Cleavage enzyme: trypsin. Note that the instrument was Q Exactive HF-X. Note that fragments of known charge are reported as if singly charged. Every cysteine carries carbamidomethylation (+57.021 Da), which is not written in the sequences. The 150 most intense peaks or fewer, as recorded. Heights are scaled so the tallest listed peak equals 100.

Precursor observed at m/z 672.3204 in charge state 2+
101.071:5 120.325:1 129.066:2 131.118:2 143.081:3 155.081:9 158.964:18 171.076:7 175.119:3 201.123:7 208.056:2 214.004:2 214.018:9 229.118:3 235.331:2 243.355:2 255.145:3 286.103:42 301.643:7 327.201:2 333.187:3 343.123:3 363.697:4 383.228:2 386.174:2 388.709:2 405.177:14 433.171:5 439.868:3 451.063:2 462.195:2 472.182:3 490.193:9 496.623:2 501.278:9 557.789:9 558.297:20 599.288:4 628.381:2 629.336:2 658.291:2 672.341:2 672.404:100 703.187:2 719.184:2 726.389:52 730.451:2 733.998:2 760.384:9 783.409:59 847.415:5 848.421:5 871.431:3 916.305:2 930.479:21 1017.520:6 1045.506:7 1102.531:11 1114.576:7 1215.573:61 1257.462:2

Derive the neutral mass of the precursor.
By the relation M = (m/z − 1.00728) × 2, M is 1342.626 Da.

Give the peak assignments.
y1 +R 175.119
y3 +GT 333.187
y5 +PA 501.278
y6 +G 558.297
y7 +A 629.336
y8 +P 726.389
y8^2 363.697
y9 +G 783.409
y10 +F 930.479
y11 +D 1045.506
y12 +G 1102.531
y13 +P[+15.9949] 1215.573
b2 +GA 129.066
y13-H2O^2 599.288
a2 101.071
P[+15.9949]G-CO internal 143.081
GP internal 155.081
P[+15.9949]G internal 171.076
P[+15.9949]GD internal 286.103
P[+15.9949]GDF internal 433.171
P[+15.9949]GDFG internal 490.193

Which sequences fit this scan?
GAP[+15.9949]GDFGPAGPAGTR (highly likely)

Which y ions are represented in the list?
y1, y3, y5, y6, y7, y8, y9, y10, y11, y12 and y13.